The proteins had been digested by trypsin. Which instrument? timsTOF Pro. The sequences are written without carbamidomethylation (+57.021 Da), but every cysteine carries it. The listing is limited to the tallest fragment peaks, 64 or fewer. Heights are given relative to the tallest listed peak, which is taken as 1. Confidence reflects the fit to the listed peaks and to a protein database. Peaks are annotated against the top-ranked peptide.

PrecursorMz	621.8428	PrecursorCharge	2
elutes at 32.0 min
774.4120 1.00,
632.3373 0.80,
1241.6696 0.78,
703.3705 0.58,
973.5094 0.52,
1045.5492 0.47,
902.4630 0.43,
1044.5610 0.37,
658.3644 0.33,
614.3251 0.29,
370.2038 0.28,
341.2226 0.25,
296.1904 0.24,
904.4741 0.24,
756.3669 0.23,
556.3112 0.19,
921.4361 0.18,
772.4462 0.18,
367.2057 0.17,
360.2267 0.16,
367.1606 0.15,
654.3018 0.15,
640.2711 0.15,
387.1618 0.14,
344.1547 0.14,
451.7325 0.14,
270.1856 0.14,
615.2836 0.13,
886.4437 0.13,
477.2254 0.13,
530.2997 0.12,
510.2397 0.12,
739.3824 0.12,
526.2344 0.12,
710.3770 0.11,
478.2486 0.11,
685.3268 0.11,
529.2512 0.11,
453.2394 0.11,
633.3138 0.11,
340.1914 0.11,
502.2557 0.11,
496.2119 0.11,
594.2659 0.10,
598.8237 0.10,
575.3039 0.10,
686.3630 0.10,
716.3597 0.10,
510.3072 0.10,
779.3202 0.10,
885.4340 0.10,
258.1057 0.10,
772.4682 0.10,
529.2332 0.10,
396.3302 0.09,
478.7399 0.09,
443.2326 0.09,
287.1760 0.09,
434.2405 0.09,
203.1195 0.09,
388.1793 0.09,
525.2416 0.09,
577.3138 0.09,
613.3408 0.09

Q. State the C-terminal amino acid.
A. It is lysine (K).

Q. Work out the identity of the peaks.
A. 270.19 [b3]; 341.22 [b4]; 344.15 [int. AGNT]; 360.23 [y3]; 387.16 [int. GNTN]; 443.23 [y9-NH3²⁺]; 451.73 [y9²⁺]; 478.25 [y10-H2O²⁺]; 478.74 [y10-NH3²⁺]; 575.30 [y5]; 613.34 [parent-NH3²⁺]; 614.33 [y6-H2O]; 632.34 [y6]; 703.37 [y7]; 774.41 [y8]; 885.43 [y9-NH3]; 902.46 [y9]; 973.51 [y10]; 1044.56 [y11]

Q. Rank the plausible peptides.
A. VVAAQAAGNTNVK
Est. probability: 99%
Also possible: none close

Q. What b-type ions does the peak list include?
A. b3 and b4.

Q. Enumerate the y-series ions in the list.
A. y3, y5, y6, y7, y8, y9, y10 and y11.

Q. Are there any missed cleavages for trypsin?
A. No missed cleavages.